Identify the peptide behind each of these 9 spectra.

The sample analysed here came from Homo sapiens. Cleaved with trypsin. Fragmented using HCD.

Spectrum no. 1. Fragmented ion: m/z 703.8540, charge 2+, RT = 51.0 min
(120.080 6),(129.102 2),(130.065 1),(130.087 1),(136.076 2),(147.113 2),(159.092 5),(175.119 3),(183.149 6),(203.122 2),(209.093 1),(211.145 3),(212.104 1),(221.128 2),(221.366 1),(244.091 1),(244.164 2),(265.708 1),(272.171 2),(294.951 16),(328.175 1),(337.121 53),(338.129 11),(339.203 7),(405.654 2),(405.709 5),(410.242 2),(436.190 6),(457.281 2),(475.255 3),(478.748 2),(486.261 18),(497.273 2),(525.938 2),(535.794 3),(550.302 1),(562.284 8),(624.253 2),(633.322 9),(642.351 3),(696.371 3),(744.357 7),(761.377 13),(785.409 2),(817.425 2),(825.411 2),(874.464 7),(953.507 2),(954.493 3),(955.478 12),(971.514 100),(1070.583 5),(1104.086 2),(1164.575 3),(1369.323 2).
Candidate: (+42.01)-YMVPLQASAQEK
Estimated confidence: very high, 99%
Elemental formula: C62H99N15O20S | Calculated monoisotopic mass: 1405.6912 Da | Precursor mass error: +1.6 ppm
Ion assignments: [(129.102, "y1-H2O"), (130.087, "y1-NH3"), (136.076, "imm Y"), (147.113, "y1"), (183.149, "internal PL-CO"), (211.145, "internal PL"), (337.121, "b2"), (339.203, "internal PLQ"), (410.242, "internal PLQA"), (436.190, "b3"), (475.255, "y4"), (486.261, "y9^2"), (497.273, "internal PLQAS"), (535.794, "y10^2"), (562.284, "y5"), (633.322, "y6"), (744.357, "y7-NH3"), (761.377, "y7"), (874.464, "y8"), (953.507, "y9-H2O"), (954.493, "y9-NH3"), (971.514, "y9"), (1070.583, "y10")]

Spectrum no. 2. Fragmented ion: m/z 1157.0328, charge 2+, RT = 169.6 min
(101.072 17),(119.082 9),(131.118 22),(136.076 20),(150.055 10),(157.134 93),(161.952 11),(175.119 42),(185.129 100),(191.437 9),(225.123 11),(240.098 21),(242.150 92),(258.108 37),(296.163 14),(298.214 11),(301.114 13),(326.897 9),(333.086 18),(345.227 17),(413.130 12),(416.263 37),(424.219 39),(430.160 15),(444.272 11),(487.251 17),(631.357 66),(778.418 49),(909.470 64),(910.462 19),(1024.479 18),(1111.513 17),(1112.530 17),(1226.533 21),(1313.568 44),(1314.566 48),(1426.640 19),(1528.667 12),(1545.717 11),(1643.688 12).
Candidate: AILQEN(+0.98)GC(+57.02)LSDSDMFSQAGLR
Estimated confidence: high, 85%
Could also be: AILQ(+0.98)ENGC(+57.02)LSDSDMFSQAGLR, very low, 10%
Elemental formula: C95H153N27O36S2 | Calculated monoisotopic mass: 2312.0413 Da | Precursor mass error: +4.2 ppm
Ion assignments under the best match: [(101.072, "imm Q"), (157.134, "a2"), (175.119, "y1"), (185.129, "b2"), (240.098, "internal QE-H2O"), (242.150, "internal LQ"), (258.108, "internal QE"), (298.214, "b3"), (333.086, "internal N(+0.98)GC(+57.02)"), (345.227, "y3"), (416.263, "y4"), (631.357, "y6"), (778.418, "y7"), (909.470, "y8"), (1024.479, "y9"), (1111.513, "y10"), (1226.533, "y11"), (1313.568, "y12"), (1314.566, "y12 isotope"), (1426.640, "y13"), (1643.688, "y15")]

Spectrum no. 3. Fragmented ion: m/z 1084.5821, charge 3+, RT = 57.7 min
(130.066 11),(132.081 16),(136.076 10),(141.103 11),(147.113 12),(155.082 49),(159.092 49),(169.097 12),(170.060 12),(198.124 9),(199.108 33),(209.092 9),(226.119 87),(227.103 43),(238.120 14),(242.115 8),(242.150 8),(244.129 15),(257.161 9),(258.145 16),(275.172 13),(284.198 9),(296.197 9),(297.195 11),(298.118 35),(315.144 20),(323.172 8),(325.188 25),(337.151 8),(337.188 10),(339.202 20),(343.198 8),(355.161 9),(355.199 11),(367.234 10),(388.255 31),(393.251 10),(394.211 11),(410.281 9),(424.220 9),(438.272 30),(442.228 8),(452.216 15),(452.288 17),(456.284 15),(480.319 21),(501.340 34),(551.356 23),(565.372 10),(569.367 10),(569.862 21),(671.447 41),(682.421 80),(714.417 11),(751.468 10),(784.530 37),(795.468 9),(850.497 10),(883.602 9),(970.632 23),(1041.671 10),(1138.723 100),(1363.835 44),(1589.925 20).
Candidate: AATVLLYDEATAEWQPEPGAPASVLGLLLQK
Estimated confidence: very high, 99%
Elemental formula: C149H235N35O46 | Calculated monoisotopic mass: 3250.7125 Da | Precursor mass error: +3.7 ppm
Ion assignments: [(136.076, "imm Y"), (141.103, "internal AP-CO"), (147.113, "y1"), (155.082, "internal PG"), (159.092, "imm W"), (169.097, "internal AP"), (199.108, "internal PE-CO"), (209.092, "internal PE-H2O"), (226.119, "b3-H2O"), (227.103, "internal PE"), (242.150, "internal LQ"), (244.129, "b3"), (257.161, "y2-H2O"), (258.145, "y2-NH3"), (275.172, "y2"), (284.198, "internal LGL"), (315.144, "internal WQ"), (323.172, "internal PGAP"), (325.188, "b4-H2O"), (337.151, "internal QPE-H2O"), (343.198, "b4"), (355.161, "internal QPE"), (355.199, "internal PASV"), (388.255, "y3"), (394.211, "internal PGAPA"), (438.272, "b5-H2O"), (452.216, "internal QPEP"), (456.284, "b5"), (501.340, "y4"), (551.356, "b6-H2O"), (569.367, "b6"), (569.862, "y11^2"), (671.447, "y6"), (682.421, "y14^2"), (714.417, "b7-H2O"), (784.530, "y7"), (795.468, "y16^2"), (850.497, "y17-H2O^2"), (883.602, "y8"), (970.632, "y9"), (1041.671, "y10"), (1138.723, "y11"), (1363.835, "y14"), (1589.925, "y16")]

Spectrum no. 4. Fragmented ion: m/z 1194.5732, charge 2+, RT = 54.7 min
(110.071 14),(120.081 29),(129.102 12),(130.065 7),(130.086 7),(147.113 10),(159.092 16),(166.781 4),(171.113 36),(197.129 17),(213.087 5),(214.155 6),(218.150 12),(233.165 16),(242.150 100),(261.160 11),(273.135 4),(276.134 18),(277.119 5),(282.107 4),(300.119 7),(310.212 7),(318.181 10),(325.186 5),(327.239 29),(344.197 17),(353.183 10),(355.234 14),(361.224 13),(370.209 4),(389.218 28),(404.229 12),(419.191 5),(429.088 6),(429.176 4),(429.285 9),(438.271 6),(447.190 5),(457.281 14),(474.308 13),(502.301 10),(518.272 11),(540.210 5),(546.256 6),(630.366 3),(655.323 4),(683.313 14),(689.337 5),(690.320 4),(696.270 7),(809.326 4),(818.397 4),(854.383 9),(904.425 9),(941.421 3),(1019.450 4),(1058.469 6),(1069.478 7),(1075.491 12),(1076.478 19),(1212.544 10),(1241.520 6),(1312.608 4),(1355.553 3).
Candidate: LGALFQPDSFVHGN(+0.98)SGAGNNWAK
Estimated confidence: high, 90%
Could also be: LGALFQPDSFVHGNSGAGN(+0.98)NWAK, very low, 5%
Elemental formula: C107H154N30O33 | Calculated monoisotopic mass: 2387.1295 Da | Precursor mass error: +1.0 ppm
Ion assignments under the best match: [(110.071, "imm H"), (120.081, "imm F"), (129.102, "y1-H2O"), (130.086, "y1-NH3"), (147.113, "y1"), (159.092, "imm W"), (171.113, "b2"), (213.087, "internal PD"), (214.155, "a3"), (218.150, "y2"), (233.165, "internal LF-CO"), (242.150, "b3"), (261.160, "internal LF"), (276.134, "internal FQ"), (282.107, "internal PDS-H2O"), (300.119, "internal PDS"), (327.239, "a4"), (355.234, "b4"), (389.218, "internal LFQ"), (404.229, "y3"), (447.190, "internal PDSF"), (474.308, "a5"), (502.301, "b5"), (518.272, "y4"), (546.256, "internal PDSFV"), (630.366, "b6"), (683.313, "internal PDSFVH"), (689.337, "y6"), (904.425, "y9"), (1019.450, "y10"), (1058.469, "y11-H2O"), (1076.478, "y11"), (1312.608, "y13")]

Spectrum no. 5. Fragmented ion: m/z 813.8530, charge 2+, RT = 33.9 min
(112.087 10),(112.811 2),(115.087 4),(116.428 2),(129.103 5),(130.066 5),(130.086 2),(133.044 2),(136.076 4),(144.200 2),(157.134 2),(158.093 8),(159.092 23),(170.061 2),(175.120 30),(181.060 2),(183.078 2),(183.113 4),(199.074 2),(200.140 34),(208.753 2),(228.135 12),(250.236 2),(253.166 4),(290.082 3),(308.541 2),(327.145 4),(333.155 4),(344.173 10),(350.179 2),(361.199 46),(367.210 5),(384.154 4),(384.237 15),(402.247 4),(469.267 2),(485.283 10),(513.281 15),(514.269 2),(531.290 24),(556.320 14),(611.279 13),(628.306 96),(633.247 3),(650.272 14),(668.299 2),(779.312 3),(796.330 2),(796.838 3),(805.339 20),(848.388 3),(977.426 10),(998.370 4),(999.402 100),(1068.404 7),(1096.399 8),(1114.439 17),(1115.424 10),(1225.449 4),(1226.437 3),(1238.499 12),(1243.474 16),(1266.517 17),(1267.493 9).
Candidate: NLREN(+0.98)GYEC(+57.02)EWR
Estimated confidence: very high, 99%
Elemental formula: C68H99N21O24S | Calculated monoisotopic mass: 1625.6893 Da | Precursor mass error: +1.3 ppm
Ion assignments: [(112.087, "imm R-NH3"), (133.044, "imm C(cam)"), (136.076, "imm Y"), (158.093, "y1-NH3"), (159.092, "imm W"), (175.120, "y1"), (200.140, "a2"), (228.135, "b2"), (290.082, "internal EC(+57.02)"), (344.173, "y2-NH3"), (361.199, "y2"), (367.210, "b3-NH3"), (384.237, "b3"), (485.283, "a4"), (513.281, "b4"), (611.279, "b5-NH3"), (628.306, "b5"), (633.247, "y4-NH3"), (650.272, "y4"), (668.299, "b6-NH3"), (779.312, "y5"), (805.339, "precursor-NH3^2"), (848.388, "b7"), (977.426, "b8"), (999.402, "y7"), (1114.439, "y8"), (1225.449, "y9-H2O"), (1226.437, "y9-NH3"), (1243.474, "y9"), (1266.517, "b10")]

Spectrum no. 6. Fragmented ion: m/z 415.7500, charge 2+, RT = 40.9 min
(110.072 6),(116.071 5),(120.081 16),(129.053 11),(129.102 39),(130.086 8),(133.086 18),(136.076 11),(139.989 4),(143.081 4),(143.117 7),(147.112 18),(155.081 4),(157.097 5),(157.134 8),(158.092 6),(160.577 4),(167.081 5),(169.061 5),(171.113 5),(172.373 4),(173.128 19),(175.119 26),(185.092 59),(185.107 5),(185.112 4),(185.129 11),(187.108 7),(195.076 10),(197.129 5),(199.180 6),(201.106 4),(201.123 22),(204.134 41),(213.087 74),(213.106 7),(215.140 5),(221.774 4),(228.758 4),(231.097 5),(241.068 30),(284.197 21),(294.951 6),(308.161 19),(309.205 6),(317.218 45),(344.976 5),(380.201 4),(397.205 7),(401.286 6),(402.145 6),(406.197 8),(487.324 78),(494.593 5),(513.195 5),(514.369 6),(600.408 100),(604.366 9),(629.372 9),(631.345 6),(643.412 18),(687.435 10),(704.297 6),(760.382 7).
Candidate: (+42.01)-TSLAVLGK
Estimated confidence: high, 90%
Elemental formula: C37H67N9O12 | Calculated monoisotopic mass: 829.4909 Da | Precursor mass error: -6.6 ppm
Ion assignments: [(116.071, "a1"), (129.102, "y1-H2O"), (130.086, "y1-NH3"), (143.117, "internal AV-CO"), (147.112, "y1"), (157.134, "internal LA-CO"), (171.113, "internal AV"), (173.128, "internal SL-CO"), (185.129, "internal LA"), (187.108, "y2-NH3"), (201.123, "internal SL"), (204.134, "y2"), (213.087, "b2-H2O"), (231.097, "b2"), (284.197, "internal LAV"), (317.218, "y3"), (397.205, "b4-H2O"), (487.324, "y5"), (600.408, "y6"), (687.435, "y7")]

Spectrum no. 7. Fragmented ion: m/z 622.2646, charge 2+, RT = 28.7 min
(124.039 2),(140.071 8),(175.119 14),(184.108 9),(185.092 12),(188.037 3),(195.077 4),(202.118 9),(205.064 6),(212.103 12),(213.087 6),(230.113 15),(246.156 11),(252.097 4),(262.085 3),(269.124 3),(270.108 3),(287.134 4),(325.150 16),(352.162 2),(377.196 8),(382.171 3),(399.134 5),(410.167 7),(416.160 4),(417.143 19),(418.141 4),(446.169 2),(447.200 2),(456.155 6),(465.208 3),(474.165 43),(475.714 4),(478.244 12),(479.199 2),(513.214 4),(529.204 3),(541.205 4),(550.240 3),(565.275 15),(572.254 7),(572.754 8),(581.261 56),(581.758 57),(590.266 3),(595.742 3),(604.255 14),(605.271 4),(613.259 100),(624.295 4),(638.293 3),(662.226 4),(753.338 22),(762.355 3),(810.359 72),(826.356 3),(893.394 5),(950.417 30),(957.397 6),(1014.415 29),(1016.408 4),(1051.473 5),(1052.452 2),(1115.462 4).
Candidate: QTGM(+15.99)GMGSTMAR
Estimated confidence: very high, 99%
Elemental formula: C46H82N16O18S3 | Calculated monoisotopic mass: 1242.5155 Da | Precursor mass error: -0.7 ppm
Ion assignments: [(175.119, "y1"), (202.118, "a2"), (205.064, "internal GM(+15.99)"), (212.103, "b2-H2O"), (213.087, "b2-NH3"), (230.113, "b2"), (246.156, "y2"), (262.085, "internal GM(+15.99)G"), (269.124, "b3-H2O"), (270.108, "b3-NH3"), (287.134, "b3"), (377.196, "y3"), (416.160, "b4-H2O"), (417.143, "b4-NH3"), (447.200, "y9-CH4SO^2"), (474.165, "b5-NH3"), (478.244, "y4"), (479.199, "y9^2"), (565.275, "y5"), (590.266, "precursor-CH4SO^2"), (605.271, "y6-NH3"), (613.259, "precursor-H2O^2"), (662.226, "b7-NH3"), (753.338, "y7"), (810.359, "y8"), (893.394, "y9-CH4SO"), (950.417, "y10-CH4SO"), (957.397, "y9"), (1014.415, "y10"), (1115.462, "y11")]

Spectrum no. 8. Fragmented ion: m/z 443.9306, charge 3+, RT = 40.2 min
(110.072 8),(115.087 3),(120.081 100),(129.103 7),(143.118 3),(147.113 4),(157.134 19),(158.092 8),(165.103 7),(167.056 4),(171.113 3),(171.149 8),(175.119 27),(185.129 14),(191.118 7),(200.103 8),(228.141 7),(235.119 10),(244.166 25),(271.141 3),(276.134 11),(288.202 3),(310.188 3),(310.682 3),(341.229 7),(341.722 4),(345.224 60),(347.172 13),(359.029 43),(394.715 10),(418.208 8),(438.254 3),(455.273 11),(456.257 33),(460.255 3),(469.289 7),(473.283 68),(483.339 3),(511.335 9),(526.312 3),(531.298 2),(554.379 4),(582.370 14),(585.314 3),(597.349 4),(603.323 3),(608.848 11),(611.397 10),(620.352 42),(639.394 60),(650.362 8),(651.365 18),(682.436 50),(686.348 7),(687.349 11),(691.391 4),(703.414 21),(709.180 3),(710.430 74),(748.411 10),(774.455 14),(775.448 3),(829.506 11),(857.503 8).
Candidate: LARVAAGAFQGLR
Estimated confidence: very high, 99%
Elemental formula: C59H100N20O15 | Calculated monoisotopic mass: 1328.7677 Da | Precursor mass error: +1.7 ppm
Ion assignments: [(120.081, "imm F"), (143.118, "internal VA-CO"), (157.134, "a2"), (158.092, "y1-NH3"), (171.113, "internal VA"), (175.119, "y1"), (185.129, "b2"), (200.103, "internal AAG"), (271.141, "internal AAGA"), (276.134, "internal FQ"), (288.202, "y2"), (310.682, "y5^2"), (341.229, "b3"), (345.224, "y3"), (347.172, "internal AFQ"), (438.254, "precursor-NH3^3"), (455.273, "y4-H2O"), (456.257, "y4-NH3"), (473.283, "y4"), (483.339, "a5"), (511.335, "b5"), (554.379, "a6"), (582.370, "b6"), (603.323, "y5-NH3"), (608.848, "y12^2"), (611.397, "a7"), (620.352, "y5"), (639.394, "b7"), (682.436, "a8"), (691.391, "y6"), (710.430, "b8"), (748.411, "y7"), (829.506, "a9"), (857.503, "b9")]

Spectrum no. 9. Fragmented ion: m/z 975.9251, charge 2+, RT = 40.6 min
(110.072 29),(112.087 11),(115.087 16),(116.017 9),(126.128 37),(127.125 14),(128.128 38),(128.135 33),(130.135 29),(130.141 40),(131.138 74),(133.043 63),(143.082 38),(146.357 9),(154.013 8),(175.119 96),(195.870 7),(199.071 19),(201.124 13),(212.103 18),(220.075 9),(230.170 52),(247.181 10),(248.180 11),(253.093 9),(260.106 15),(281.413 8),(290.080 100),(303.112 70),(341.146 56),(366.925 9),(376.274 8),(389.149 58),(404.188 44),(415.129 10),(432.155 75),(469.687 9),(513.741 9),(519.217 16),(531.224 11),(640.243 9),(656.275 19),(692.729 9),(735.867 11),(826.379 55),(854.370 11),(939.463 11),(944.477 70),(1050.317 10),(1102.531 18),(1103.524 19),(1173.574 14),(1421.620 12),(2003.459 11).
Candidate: (+43.01)-VC(+57.02)EVC(+57.02)SAYLGLHDNDR
Estimated confidence: very high, 99%
Elemental formula: C79H123N25O29S2 | Calculated monoisotopic mass: 1949.8360 Da | Precursor mass error: -0.2 ppm
Ion assignments: [(110.072, "imm H"), (112.087, "imm R-NH3"), (115.087, "a1"), (133.043, "imm C(cam)"), (143.082, "b1"), (175.119, "y1"), (303.112, "b2"), (389.149, "internal C(+57.02)EV"), (404.188, "y3"), (432.155, "b3"), (519.217, "y4"), (531.224, "b4"), (656.275, "y5"), (826.379, "y7"), (939.463, "y8"), (1102.531, "y9"), (1173.574, "y10")]